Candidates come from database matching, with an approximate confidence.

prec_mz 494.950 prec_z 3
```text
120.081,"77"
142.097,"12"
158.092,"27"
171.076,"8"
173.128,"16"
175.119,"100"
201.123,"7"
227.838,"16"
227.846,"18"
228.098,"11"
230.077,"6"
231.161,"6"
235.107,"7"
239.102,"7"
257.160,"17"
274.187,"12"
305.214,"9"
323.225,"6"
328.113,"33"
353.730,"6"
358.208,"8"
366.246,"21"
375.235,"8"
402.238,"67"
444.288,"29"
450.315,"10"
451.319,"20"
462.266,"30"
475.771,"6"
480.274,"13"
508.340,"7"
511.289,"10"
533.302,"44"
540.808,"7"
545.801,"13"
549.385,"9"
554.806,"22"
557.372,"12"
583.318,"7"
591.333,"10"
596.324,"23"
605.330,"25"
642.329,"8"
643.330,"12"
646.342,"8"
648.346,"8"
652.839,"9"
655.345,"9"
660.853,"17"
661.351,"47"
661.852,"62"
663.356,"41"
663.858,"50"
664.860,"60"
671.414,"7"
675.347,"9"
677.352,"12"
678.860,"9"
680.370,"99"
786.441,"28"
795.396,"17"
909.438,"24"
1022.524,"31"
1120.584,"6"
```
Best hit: [TMTpro]-RLNDFASTVR
Confidence: secure, 99%
Mods: a TMTpro tag on the N-terminus; Chemical formula: C58[13C]7H108N18[15N]2O19; Calculated mass: 1481.8275 Da; Share of listed intensity explained: 55%; Cleavages seen: 9 of 9; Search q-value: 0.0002; Order not fixed by the main ion series: none
Peak identities: Imm-F (120.08); y1-NH3 (158.09); internal TV-CO (173.13); y1 (175.12); internal TV (201.12); internal ND (230.08); b1 2+ (231.16); y2-NH3 (257.16); y2 (274.19); whole tag (305.21); y3-NH3 (358.21); y3 (375.24); b4 2+ (402.24); y4 (462.27); b5 2+ (475.77); b6 2+ (511.29); y5 (533.30); b7-H2O 2+ (545.80); b7 2+ (554.81); b2-NH3 (557.37); b8-H2O 2+ (596.32); b8 2+ (605.33); b3-NH3 (671.41); y6 (680.37); b4-NH3 (786.44); y7 (795.40); y8 (909.44); y9 (1022.52)

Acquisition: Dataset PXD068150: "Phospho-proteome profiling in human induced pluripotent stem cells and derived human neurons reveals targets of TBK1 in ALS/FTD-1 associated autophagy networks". Sampled organism(s): Homo sapiens. Sample conditions: method: TMTpro 18-plex, Orbitrap HCD MS2. Enzyme: trypsin. Fragmentation method: HCD.